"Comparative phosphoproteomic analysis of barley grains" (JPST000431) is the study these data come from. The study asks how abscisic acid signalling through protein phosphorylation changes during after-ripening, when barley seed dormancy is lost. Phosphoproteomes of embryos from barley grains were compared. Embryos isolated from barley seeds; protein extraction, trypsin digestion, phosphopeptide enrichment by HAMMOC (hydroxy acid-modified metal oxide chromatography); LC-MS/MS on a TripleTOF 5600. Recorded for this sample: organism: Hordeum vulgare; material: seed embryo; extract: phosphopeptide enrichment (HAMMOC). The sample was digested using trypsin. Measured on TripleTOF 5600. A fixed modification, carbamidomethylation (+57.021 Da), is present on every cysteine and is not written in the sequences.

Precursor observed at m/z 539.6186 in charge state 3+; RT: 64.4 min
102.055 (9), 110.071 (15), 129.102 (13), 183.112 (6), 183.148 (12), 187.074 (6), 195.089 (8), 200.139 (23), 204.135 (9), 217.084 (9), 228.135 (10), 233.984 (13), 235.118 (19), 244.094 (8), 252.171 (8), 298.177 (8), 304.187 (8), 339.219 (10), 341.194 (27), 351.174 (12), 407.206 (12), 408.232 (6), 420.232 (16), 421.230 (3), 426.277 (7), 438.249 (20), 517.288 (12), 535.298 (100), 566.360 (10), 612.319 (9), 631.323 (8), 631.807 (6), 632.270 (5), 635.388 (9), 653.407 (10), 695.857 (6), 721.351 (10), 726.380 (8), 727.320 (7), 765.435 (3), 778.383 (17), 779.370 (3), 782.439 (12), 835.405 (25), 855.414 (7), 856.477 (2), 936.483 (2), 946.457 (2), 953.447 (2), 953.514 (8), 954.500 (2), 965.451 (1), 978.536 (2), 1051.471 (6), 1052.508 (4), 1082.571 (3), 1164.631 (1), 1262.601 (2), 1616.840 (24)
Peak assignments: y2+ 204.135, y3+ 341.194, y4+ 438.249, y5+ 535.298, y7+ 721.351, y8+ 778.383, y9+ 835.405, y11+ 1051.471, y13++ 631.323, b2+ 228.135, b5+ 566.360, b6+ 653.407, b7+ 782.439, b8++ 420.232, b10+ 953.514, y1-H2O+ 129.102, b6-H2O+ 635.388, b10-NH3+ 936.483, a2+ 200.139, p+ 1616.840, int(HG) 195.089, int(PH) 235.118, int(EGG) 244.094, int(PIS) 298.177, imm(E) 102.055, imm(H) 110.071
Best candidate: NLKPISEGGGEPPHGK - high, 99%
Elemental formula: C70H113N21O23
Monoisotopic mass: 1615.8318 Da
Mass error: +1.3 ppm
Bonds covered: 12 of 15
Measured neutral mass: 1615.834 Da